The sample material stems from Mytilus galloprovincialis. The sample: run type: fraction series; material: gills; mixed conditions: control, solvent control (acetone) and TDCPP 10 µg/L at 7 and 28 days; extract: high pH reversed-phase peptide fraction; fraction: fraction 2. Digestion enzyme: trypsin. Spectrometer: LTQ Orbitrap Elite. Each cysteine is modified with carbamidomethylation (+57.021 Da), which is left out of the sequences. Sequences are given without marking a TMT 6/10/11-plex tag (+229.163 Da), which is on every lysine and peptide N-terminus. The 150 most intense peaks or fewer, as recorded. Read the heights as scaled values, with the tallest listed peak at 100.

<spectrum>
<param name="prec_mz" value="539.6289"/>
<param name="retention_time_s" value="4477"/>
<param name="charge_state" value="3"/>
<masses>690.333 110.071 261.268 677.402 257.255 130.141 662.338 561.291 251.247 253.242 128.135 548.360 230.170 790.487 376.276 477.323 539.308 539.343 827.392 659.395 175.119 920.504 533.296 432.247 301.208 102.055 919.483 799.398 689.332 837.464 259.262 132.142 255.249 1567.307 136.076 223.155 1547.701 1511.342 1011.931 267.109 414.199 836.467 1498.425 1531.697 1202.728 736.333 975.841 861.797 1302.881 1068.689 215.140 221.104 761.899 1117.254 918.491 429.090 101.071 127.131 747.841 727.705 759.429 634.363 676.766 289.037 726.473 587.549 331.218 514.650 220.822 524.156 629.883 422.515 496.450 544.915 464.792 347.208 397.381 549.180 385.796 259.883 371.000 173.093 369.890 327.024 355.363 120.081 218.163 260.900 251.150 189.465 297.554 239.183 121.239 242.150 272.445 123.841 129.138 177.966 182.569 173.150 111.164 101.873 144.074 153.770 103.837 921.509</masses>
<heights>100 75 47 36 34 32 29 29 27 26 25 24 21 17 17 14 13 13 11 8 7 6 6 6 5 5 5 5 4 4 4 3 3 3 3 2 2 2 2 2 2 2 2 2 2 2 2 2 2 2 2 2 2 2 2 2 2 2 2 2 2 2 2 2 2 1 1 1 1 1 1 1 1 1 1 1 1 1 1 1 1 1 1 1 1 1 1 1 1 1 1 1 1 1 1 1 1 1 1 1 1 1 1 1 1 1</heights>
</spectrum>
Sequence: AMEEHLEATK
How sure: 99%
Formula: C64[13C]8H119N15[15N]2O22S; Precursor mass error: +0.2 ppm; Intensity explained: 62%; Cleavages seen: 9 of 9; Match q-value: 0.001; Protein match: mitogen-activated protein kinase kinase (MGAL_10B007939, A0A8B6CWY2); Observed mass: 1615.865 Da; Residues whose order the peaks leave open: none
Peak annotations: b4+ (690.333), H immonium (110.071), y4+ (677.402), reporter ion (130.141), a4+ (662.338), b3+ (561.291), reporter ion (128.135), y3+ (548.360), intact tag (230.170), y5+ (790.487), y1+ (376.276), y2+ (477.323), b5+ (827.392), y4-H2O+ (659.395), a3+ (533.296), b2+ (432.247), b1+ (301.208), E immonium (102.055), a5+ (799.398), internal HL-CO (223.155), internal EH (267.109), b5++ (414.199), reporter ion (127.131), internal AT (173.093), internal HL (251.150), reporter ion (129.138)